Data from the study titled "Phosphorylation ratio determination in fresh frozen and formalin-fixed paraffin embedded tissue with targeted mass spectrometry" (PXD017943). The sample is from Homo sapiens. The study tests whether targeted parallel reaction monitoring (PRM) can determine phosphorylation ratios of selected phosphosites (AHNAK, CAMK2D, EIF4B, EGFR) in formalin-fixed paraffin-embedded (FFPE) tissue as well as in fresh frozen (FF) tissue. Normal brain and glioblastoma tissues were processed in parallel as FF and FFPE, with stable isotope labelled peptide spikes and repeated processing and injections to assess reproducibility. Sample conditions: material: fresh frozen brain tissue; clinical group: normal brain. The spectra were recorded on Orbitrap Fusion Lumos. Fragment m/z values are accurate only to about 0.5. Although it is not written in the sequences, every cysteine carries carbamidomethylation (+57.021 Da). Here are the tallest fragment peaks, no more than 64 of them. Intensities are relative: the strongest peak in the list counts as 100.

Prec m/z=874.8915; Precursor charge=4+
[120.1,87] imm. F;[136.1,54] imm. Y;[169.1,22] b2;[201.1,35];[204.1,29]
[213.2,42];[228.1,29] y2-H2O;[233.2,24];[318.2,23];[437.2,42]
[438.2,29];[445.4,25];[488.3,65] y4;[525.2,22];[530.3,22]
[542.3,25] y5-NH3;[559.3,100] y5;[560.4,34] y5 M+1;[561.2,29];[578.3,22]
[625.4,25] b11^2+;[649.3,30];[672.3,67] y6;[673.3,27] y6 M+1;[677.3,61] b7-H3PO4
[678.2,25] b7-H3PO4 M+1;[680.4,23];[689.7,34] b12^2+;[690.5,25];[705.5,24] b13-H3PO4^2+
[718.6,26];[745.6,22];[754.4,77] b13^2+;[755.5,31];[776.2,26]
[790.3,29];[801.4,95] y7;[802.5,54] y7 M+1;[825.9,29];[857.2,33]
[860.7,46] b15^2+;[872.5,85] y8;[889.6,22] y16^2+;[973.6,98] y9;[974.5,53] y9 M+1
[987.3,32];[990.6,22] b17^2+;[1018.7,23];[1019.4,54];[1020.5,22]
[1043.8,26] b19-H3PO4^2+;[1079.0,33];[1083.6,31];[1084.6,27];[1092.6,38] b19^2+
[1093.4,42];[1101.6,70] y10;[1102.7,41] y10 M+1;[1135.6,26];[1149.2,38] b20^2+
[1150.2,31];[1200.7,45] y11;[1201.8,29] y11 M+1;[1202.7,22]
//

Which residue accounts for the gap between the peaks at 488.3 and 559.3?
Delta = 71.0; match: alanine (A) (residue mass 71.0).

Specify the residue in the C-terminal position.
That is arginine (R).

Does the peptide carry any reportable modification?
Yes, modified as follows: phosphorylation on T7.

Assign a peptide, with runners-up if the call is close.
APGPRDT(+79.97)DDDEEEPDPYGFIVQTAEIAEIAR [98%]

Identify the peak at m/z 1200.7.
The m/z 1200.7 peak is y11, meaning the last 11 residues (VQTAEIAEIAR), charge 1+.

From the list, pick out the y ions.
y4, y5, y6, y7, y8, y9, y10, y11 and y16.

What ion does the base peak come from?
The m/z 559.3 peak is y5, meaning the last 5 residues (AEIAR), charge 1+.